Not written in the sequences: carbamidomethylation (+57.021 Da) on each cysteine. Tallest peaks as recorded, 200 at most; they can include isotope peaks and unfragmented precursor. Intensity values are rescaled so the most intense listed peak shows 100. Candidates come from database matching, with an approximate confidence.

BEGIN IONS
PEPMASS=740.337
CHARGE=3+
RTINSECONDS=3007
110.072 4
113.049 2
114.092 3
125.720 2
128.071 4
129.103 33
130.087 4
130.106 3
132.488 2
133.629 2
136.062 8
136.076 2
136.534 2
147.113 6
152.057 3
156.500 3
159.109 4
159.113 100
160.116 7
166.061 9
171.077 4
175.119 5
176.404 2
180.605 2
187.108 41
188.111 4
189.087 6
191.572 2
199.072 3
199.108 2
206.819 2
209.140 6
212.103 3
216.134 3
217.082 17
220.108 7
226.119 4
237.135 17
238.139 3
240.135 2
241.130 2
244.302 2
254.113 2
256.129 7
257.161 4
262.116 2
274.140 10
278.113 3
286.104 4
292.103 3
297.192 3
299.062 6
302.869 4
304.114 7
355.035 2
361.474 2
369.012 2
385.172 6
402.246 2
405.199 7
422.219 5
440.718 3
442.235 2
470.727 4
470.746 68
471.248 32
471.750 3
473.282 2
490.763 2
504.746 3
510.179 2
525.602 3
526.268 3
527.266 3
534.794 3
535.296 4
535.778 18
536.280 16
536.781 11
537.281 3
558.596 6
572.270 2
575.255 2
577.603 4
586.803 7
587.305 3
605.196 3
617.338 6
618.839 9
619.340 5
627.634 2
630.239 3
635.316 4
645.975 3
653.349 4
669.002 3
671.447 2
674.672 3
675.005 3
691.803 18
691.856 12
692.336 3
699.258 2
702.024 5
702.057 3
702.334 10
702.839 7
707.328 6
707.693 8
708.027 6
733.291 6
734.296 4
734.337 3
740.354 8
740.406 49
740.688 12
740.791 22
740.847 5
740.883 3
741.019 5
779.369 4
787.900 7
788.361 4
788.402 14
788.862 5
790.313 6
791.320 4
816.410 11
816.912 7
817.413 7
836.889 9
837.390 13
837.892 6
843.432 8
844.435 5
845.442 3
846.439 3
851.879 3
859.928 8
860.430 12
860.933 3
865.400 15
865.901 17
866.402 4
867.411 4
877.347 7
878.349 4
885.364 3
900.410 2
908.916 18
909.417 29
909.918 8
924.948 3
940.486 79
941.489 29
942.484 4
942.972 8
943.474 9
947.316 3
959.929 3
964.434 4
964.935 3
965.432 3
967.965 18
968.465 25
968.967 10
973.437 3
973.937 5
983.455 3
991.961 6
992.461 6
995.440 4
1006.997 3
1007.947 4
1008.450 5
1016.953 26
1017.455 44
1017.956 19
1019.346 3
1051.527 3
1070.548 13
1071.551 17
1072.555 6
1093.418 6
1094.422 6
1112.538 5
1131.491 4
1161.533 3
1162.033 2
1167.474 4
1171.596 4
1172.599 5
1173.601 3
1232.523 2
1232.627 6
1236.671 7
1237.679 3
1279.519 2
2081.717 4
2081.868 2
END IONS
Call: SVSESGPGDS(ph)PAKPPEGSAGVAR
Probability correct: 0.99
Close rivals: -
Calculated monoisotopic mass: 2217.9903 Da | Cleavages seen: 15 of 22 | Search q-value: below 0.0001 | Neutral mass: 2217.989 Da | Order taken from the database: S1-V2, G8-D9, P11-A12, P15-E16, G17-S18, G20-A22
Interpreted peaks: 159.113 = a2, 160.116 = a2 isotope, 175.119 = y1, 187.108 = b2, 188.111 = b2 isotope, 189.087 = int SE-28, 199.072 = int SE-18, 212.103 = int GPG, 217.082 = int SE, 256.129 = b3-18, 274.140 = b3, 286.104 = int SES-18, 297.192 = int PAK, 304.114 = int SES, 385.172 = b4-18, 402.246 = y4, 422.219 = y9^2+, 470.746 = y10^2+, 471.248 = y10^2+ isotope, 471.750 = y10^2+ 2nd isotope, 473.282 = y5, 534.794 = y11^2+, 535.296 = y11^2+ isotope, 605.196 = int PGDS(ph)PA, 617.338 = y7, 618.839 = y13^2+, 619.340 = y13^2+ isotope, 653.349 = y14-98^2+, 702.334 = y14^2+, 702.839 = y14^2+ isotope, 734.337 = parent-18^3+, 787.900 = y17-98^2+, 788.361 = y16^2+, 788.862 = y16^2+ isotope, 816.410 = y18-98^2+, 816.912 = y18-98^2+ isotope, 817.413 = y18-98^2+ 2nd isotope, 836.889 = y17^2+, 837.390 = y17^2+ isotope, 837.892 = y17^2+ 2nd isotope, 843.432 = y9, 844.435 = y9 isotope, 845.442 = y9 2nd isotope, 846.439 = y9 3rd isotope, 859.928 = y19-98^2+, 860.430 = y19-98^2+ isotope, 860.933 = y19-98^2+ 2nd isotope, 865.400 = y18^2+, 865.901 = y18^2+ isotope, 866.402 = y18^2+ 2nd isotope, 885.364 = b10-98, 900.410 = y19-17^2+, 908.916 = y19^2+, 909.417 = y19^2+ isotope, 909.918 = y19^2+ 2nd isotope, 940.486 = y10, 941.489 = y10 isotope, 964.434 = y20-18^2+, 964.935 = y20-18^2+ isotope, 965.432 = y20-18^2+ 2nd isotope, 967.965 = y21-98^2+, 968.465 = y21-98^2+ isotope, 968.967 = y21-98^2+ 2nd isotope, 973.437 = y20^2+, 973.937 = y20^2+ isotope, 1007.947 = y21-18^2+, 1008.450 = y21-18^2+ isotope, 1016.953 = y21^2+, 1017.455 = y21^2+ isotope, 1017.956 = y21^2+ 2nd isotope, 1236.671 = y13, 1237.679 = y13 isotope, 1279.519 = b13

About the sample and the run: Species sampled: Homo sapiens. enzyme=trypsin. The measurements used Q Exactive HF as the mass spectrometer and HCD for fragmentation.